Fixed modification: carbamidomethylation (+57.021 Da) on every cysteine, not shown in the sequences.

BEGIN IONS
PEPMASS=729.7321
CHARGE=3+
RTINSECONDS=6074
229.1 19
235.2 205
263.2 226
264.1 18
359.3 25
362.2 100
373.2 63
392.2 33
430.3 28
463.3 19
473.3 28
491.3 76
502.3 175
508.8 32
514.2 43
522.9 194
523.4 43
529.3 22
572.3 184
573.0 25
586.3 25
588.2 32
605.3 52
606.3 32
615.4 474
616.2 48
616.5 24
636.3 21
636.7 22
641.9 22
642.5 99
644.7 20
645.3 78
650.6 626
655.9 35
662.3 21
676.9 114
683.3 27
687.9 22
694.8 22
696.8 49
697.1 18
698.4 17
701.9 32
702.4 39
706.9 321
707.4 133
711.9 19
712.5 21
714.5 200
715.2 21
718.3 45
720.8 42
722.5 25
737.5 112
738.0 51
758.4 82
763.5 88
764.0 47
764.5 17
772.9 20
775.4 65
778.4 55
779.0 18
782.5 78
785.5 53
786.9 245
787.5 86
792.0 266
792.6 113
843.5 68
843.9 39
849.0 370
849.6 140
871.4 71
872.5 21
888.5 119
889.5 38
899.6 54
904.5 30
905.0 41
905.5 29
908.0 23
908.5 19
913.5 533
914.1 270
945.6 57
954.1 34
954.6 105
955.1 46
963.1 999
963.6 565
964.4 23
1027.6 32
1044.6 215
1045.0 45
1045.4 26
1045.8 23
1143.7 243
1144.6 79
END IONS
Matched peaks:
373.2	y3
502.3	y4
615.4	y5
714.5	y6
785.5	y7
899.6	y8
1143.7	y10
572.3	y10^2
650.6	y11^2
706.9	y12^2
763.5	y13^2
792.0	y14^2
849.0	y15^2
913.5	y16^2
963.1	y17^2
642.5	y17^3
263.2	b2
362.2	b3
491.3	b4
605.3	b5
662.3	b6
775.4	b7
888.5	b8
522.9	b9^2
701.9	b12^2
737.5	b13^2
786.9	b14^2
908.0	b16^2
473.3	b4-H2O
758.4	b7-NH3
235.2	a2
1044.6	b9 or y18^2
616.2	y5 13C
889.5	b8 13C
1144.6	y10 13C
Hits:
1. VYVENGLLRPFNAVIETPR (confident)
Elemental formula: C100H159N27O28
Calculated mass: 2186.1848 Da
Intensity explained: 66%
Bond coverage: 14 of 18
Precursor neutral mass: 2186.174 Da

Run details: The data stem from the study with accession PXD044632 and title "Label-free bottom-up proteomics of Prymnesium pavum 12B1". The sample comes from Prymnesium parvum. Conditions of this sample: strain: 12B1; material: lyophilized cell pellet; extract: tryptic peptides (urea/SDS lysate). Proteolysis: trypsin. Fragmentation by CID; spectra measured on Orbitrap Fusion. MS2 resolution: low (0.5 m/z tolerance).